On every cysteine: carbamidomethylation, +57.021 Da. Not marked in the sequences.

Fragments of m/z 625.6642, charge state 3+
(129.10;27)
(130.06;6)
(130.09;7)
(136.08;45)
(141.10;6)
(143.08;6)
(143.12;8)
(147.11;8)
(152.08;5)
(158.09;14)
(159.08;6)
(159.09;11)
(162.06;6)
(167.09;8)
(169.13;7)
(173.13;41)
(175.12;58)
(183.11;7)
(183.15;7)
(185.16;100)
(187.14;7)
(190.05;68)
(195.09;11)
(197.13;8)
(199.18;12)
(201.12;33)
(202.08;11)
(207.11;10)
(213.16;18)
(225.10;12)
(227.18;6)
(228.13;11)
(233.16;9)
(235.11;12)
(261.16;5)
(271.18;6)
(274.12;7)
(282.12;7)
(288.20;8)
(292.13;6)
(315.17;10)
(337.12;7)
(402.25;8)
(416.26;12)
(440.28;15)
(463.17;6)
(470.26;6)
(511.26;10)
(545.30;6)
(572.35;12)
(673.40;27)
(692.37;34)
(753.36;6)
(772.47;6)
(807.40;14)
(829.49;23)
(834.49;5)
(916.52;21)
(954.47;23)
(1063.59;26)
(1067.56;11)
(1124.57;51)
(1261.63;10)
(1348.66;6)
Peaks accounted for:
* 158.09 = y1-NH3+
* 175.12 = y1+
* 185.16 = a2+
* 213.16 = b2+
* 271.18 = y2-NH3+
* 282.12 = int. SHG
* 288.20 = y2+
* 315.17 = int. SLN
* 416.26 = y3+
* 545.30 = y4+
* 692.37 = y5+
* 807.40 = y6+
* 954.47 = y7+
* 1067.56 = y8+
* 1124.57 = y9+
* 1261.63 = y10+
* 1348.66 = y11+
Ranking:
1) VISLNSHGLFDFEQLR (99%)
PTMs: none
Molecular formula: C85H131N23O25
Calculated mass: 1873.9686 Da
Bond coverage: 12 of 15
Precursor neutral mass: 1873.971 Da
Stretches of unproven order: V1-I2, S3-N5

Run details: Protein digestion was performed with trypsin. These are HCD spectra.